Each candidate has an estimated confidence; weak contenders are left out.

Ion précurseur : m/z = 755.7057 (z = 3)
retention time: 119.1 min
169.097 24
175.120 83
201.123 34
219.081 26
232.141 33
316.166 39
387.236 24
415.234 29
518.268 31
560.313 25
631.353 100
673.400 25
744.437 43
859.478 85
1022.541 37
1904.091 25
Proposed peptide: APFVPPGEMVSMYDLLQTNR
Estimated probability: 0.90
Mods: none
Bond coverage: 7 of 19
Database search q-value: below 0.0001
Order not fixed by the main ion series: A1-P2, P5-D14, Q17-N19
Fragment annotation:
| m/z | ion |
|---|---|
| 169.10 | b2 |
| 175.12 | y1 |
| 219.08 | int(SM) |
| 316.17 | b3 |
| 415.23 | b4 |
| 518.27 | y4 |
| 631.35 | y5 |
| 744.44 | y6 |

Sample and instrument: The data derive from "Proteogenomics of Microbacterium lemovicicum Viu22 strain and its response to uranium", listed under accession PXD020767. The sample originates from Microbacterium sp. LEw-1055. Experimental condition: strain: Viu22. Proteolysis was carried out with trypsin. Instrument = Q Exactive HF.